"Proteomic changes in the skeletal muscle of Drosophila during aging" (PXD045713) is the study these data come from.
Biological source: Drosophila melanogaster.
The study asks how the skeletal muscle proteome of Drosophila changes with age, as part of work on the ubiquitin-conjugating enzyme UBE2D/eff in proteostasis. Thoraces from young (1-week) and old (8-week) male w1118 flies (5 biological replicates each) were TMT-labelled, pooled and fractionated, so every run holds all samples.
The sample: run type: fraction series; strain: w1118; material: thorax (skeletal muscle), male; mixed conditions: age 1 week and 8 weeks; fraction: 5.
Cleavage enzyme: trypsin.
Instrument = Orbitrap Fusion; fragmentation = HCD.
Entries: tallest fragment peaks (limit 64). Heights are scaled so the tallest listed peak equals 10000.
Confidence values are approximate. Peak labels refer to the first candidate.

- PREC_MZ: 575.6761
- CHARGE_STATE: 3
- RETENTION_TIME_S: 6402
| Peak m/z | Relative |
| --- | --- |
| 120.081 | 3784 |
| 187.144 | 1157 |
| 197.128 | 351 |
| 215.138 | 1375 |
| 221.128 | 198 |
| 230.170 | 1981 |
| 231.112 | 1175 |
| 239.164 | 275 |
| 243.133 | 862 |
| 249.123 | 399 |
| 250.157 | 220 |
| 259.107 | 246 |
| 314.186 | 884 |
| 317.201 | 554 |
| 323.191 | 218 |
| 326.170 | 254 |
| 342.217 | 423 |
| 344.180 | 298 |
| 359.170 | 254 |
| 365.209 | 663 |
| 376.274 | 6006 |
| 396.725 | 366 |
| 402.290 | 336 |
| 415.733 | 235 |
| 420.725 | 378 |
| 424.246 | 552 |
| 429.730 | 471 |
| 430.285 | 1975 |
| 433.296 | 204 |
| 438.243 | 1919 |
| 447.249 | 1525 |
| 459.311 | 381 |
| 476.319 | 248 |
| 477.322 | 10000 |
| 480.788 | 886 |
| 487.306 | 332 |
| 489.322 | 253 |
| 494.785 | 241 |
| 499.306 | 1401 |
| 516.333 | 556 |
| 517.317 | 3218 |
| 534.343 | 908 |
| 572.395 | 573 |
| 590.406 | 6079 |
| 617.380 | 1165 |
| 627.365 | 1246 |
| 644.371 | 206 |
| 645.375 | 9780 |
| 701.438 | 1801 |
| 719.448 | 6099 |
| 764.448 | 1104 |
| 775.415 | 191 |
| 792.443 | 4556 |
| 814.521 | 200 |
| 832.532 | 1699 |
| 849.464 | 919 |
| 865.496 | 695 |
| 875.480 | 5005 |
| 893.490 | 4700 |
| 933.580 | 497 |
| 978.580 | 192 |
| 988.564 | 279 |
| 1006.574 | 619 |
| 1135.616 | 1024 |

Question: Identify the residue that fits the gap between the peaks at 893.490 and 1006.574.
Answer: Gap 113.084: leucine or isoleucine (L/I), residue mass 113.084.

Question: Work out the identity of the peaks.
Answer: 477.322: y2, 645.375: b4, 719.448: y4, 590.406: y3, 376.274: y1, 875.480: b6-18, 893.490: b6, 792.443: b5, 120.081: F immonium, 517.317: b3, 230.170: whole tag, 430.285: b2, 701.438: y4-18, 832.532: y5, 499.306: b3-18, 215.138: internal TI, 627.365: b4-18, 231.112: internal FT-18, 617.380: a4, 187.144: internal TI-28, 764.448: a5, 1135.616: b8, 243.133: internal IE, 865.496: a6, 1006.574: b7, 572.395: y3-18, 317.201: b1, 933.580: y6, 249.123: internal FT, 459.311: y2-18, 197.128: internal TI-18, 402.290: a2, 344.180: internal TIE, 988.564: b7-18, 239.164: y2^2+, 326.170: internal TIE-18, 489.322: a3, 814.521: y5-18, 221.128: internal FT-28, 978.580: a7, 775.415: b5-17

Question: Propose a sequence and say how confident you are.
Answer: [TMT6plex]-SLSQFTIELTK[TMT6plex]
Conf.: 99%
Also possible: none

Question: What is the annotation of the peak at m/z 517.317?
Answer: The peak at m/z 517.317 comes from b3, that is, the first 3 residues (SLS), charge 1+.

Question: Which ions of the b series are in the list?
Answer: b1, b2, b3, b4, b5, b6, b7 and b8.

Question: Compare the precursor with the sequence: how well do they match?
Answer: Calc. m/z 575.6781, error -3.5 ppm.

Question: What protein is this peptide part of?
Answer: GH28833p (CG2640, Q9VI66), residues 164 to 174.